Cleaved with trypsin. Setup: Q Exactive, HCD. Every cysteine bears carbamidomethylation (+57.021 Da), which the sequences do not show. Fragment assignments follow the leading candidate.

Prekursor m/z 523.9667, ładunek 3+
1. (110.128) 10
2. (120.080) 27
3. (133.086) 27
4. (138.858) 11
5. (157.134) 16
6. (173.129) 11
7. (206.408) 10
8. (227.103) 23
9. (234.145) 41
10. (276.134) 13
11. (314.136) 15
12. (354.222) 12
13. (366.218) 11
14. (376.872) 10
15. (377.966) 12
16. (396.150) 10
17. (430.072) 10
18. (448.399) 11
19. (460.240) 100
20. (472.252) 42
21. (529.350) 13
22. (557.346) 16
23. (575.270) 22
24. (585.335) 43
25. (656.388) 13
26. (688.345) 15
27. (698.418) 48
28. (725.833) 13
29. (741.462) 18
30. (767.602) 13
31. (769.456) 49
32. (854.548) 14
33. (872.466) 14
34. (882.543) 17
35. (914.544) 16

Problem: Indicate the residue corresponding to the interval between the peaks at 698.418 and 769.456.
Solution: Subtraction gives 71.038, which matches the residue mass of alanine (A) (71.037).

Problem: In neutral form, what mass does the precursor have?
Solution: 1568.878 Da [(m/z − 1.00728) × 3].

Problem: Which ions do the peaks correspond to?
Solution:
234.145: y2
460.240: y4
575.270: y5
688.345: y6
872.466: y8
472.252: b4
585.335: b5
698.418: b6
769.456: b7
882.543: b8
173.129: a2
741.462: a7
854.548: a8
227.103: int PE
314.136: int PES

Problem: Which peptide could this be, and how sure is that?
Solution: SLRDIIALLDPESK - 99%

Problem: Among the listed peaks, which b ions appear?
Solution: b4, b5, b6, b7 and b8.

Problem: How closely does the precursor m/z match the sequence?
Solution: The calculated m/z is 523.9664, so the error is +0.6 ppm.